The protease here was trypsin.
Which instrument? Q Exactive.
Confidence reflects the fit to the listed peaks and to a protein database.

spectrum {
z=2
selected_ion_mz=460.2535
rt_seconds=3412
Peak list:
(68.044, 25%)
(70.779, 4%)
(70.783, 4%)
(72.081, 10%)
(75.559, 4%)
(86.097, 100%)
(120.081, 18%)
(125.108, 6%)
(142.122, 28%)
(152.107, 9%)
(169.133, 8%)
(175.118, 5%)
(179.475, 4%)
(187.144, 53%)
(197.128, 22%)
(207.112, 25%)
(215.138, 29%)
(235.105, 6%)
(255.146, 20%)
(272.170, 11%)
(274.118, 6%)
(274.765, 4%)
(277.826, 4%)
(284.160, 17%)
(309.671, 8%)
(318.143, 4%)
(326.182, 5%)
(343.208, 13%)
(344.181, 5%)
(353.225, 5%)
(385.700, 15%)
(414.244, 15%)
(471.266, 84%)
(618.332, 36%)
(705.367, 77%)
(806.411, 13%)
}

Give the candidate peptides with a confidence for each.
LTSFGAAPR - 0.99

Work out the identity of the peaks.
86.10  imm(L/I)
120.08  imm(F)
175.12  y1
187.14  a2
197.13  b2-H2O
207.11  int. SF-CO
215.14  b2
235.11  int. SF
255.15  y2-NH3
272.17  y2
284.16  b3-H2O
309.67  y6++
326.18  y3-NH3
343.21  y3
344.18  y7-H2O++
414.24  y4
471.27  y5
618.33  y6
705.37  y7
806.41  y8

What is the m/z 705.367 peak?
m/z 705.367 is y7: the last 7 residues (SFGAAPR), charge 1+.

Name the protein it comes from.
LysM domain-containing protein (C4B63_188g53, A0A2V2UPC4, Trypanosoma cruzi), residues 531 to 539; number of other genes with the same peptide: 3.

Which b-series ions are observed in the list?
b2.

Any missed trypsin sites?
None present.